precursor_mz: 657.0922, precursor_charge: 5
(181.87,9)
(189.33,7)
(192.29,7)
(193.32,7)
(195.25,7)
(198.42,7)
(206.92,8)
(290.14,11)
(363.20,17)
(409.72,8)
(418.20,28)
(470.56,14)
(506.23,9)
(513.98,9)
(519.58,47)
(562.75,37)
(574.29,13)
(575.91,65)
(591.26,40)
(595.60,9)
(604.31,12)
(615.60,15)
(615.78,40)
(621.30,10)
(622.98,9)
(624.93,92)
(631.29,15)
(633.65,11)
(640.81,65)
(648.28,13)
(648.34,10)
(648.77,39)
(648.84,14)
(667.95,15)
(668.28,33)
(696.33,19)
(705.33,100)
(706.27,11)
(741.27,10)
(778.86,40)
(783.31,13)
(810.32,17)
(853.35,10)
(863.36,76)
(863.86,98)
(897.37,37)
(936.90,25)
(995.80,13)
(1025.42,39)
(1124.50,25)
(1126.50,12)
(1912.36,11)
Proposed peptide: GPPQQHGHHNEFDDEFEDDDPLPAIGHCK
Match probability: 0.60
Other possibilities: none
Neutral mass: 3280.425 Da
Matched peaks: 363.20 is y(7)++ | 470.56 is y(13)+++ | 519.58 is y(14)+++ | 574.29 is y(11)-H2O++ | 575.91 is b(15)+++ | 624.93 is b(16)+++ | 640.81 is y(12)++ | 667.95 is b(17)+++ | 668.28 is b(17)+++ 13C | 705.33 is y(13)++ | 778.86 is y(14)++ | 863.36 is b(15)++ | 863.86 is b(15)++ 13C | 936.90 is b(16)++

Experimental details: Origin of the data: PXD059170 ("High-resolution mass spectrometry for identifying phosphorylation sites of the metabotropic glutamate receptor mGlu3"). Sample species: Homo sapiens. Sample conditions: strain: HEK293F; material: purified mGlu3-beta-arrestin1-scFv30 protein complex; genotype: co-expression of FLAG-mGlu3, beta-arrestin1-scFv30 and GRK2; medium: SMM293-TII expression medium; time: 48 h post-transfection; extract: Fe-NTA phosphopeptide enrichment of tryptic digest. Digestion of the proteins employed trypsin. Fragmentation: CID; instrument: Orbitrap Fusion.